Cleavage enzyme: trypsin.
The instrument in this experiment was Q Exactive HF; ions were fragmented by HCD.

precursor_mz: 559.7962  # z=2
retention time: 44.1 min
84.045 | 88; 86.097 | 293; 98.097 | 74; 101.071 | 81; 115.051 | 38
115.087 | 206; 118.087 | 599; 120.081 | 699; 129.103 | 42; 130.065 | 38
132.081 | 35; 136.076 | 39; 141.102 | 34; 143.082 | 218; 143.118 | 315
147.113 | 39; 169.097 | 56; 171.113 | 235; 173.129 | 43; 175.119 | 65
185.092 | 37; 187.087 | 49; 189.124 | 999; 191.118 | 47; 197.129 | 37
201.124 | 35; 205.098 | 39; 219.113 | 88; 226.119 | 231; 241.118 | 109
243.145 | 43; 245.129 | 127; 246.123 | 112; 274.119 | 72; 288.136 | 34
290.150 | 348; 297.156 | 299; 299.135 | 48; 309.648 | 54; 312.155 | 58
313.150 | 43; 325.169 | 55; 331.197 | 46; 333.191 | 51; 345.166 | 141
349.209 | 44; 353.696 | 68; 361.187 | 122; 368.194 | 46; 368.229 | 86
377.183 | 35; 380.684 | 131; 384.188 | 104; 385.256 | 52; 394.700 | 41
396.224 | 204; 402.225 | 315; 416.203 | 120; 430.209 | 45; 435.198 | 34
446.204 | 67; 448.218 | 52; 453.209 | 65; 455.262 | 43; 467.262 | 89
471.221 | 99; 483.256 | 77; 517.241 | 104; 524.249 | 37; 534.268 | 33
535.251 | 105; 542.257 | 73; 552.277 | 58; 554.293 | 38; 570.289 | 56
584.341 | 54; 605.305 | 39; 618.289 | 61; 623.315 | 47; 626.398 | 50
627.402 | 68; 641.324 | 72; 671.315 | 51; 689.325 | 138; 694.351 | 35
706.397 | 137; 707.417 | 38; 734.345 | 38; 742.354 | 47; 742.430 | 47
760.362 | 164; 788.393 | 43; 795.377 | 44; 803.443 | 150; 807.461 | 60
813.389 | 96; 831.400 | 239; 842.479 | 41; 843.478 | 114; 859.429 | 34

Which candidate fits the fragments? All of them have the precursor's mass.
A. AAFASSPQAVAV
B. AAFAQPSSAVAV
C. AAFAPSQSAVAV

A
Matches among the b and y ions: 10 for A, 7 for B and 7 for C.

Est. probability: 0.99
Fragment ions:
imm(Q-NH3): 84.045
imm(Q): 101.071
a(2): 115.087
y(1): 118.087
imm(F): 120.081
b(2): 143.082
y(2)-H2O: 171.113
y(2): 189.124
b(3): 290.150
int PQA: 297.156
int SPQ: 313.150
a(4): 333.191
b(4): 361.187
int AFAS: 377.183
int SPQA: 384.188
int PQAV: 396.224
b(5)-H2O: 430.209
b(5): 448.218
int PQAVA: 467.262
b(6)-H2O: 517.241
b(6): 535.251
y(6): 584.341
b(8)-H2O: 742.354
b(8): 760.362
b(9)-H2O: 813.389
b(9): 831.400